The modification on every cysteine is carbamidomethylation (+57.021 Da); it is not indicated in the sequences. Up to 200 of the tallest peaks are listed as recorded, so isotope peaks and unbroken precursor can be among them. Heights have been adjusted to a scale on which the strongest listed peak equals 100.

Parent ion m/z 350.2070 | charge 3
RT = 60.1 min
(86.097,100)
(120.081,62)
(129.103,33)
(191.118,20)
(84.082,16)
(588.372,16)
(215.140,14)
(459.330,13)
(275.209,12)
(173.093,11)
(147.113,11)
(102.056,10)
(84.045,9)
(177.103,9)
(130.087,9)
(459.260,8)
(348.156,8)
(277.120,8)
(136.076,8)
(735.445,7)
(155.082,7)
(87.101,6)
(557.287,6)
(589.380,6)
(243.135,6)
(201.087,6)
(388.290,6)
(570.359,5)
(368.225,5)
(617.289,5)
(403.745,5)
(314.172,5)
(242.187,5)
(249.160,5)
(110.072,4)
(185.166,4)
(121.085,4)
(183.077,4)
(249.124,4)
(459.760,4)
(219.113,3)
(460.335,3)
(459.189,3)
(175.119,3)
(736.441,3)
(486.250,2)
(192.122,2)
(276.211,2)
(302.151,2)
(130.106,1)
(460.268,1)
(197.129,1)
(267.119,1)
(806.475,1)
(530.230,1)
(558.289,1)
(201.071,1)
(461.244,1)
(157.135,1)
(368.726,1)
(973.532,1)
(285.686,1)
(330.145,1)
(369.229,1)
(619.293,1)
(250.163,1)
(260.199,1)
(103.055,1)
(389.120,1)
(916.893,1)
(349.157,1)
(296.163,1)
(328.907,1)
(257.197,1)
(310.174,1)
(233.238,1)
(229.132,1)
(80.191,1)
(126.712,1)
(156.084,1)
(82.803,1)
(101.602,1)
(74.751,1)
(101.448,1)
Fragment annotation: 147.11 [y1], 275.21 [y2], 388.29 [y3], 459.33 [y4], 588.37 [y5], 735.45 [y6], 368.23 [y6^2], 806.48 [y7], 403.75 [y7^2], 243.14 [b2], 314.17 [b3], 461.24 [b4], 129.10 [y1-18], 130.09 [y1-17], 257.20 [y2-18], 570.36 [y5-18], 285.69 [y5-18^2], 459.26 [y8-18^2], 296.16 [b3-18], 215.14 [a2], 173.09 [int. EA-28], 183.08 [int. EA-18], 191.12 [int. AF-28], 201.09 [int. EA], 219.11 [int. AF], 242.19 [int. LK], 249.12 [int. FE-28], 277.12 [int. FE], 330.15 [int. EAF-18], 348.16 [int. EAF], 84.05 [immonium E-18], 84.08 [immonium K-17], 86.10 [immonium L/I], 102.06 [immonium E], 120.08 [immonium F], 87.10 [immonium L/I iso1], 121.09 [immonium F iso1], 130.11 [y1-18 iso1], 192.12 [int. AF-28 iso1], 276.21 [y2 iso1], 349.16 [int. EAF iso1], 368.73 [y6^2 iso1], 369.23 [y6^2 iso2], 459.76 [y8-18^2 iso1], 460.34 [y4 iso1], 589.38 [y5 iso1]
Candidate: IEAFEALKK [0.99]
Chemical formula: C49H81N11O14 | Calculated monoisotopic mass: 1047.5964 Da | Mass error: +2.6 ppm | Matched intensity: 85% | Protein match: 3-phosphoshikimate 1-carboxyvinyltransferase (aroA, A0AB36S366) | Residues: 253-261 | Protein's organism: Helicobacter pylori | Order not fixed by the main ion series: I1-E2

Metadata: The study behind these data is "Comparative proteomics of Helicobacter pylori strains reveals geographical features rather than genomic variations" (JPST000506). Recorded for this sample: organism: Helicobacter pylori. Protease used: trypsin.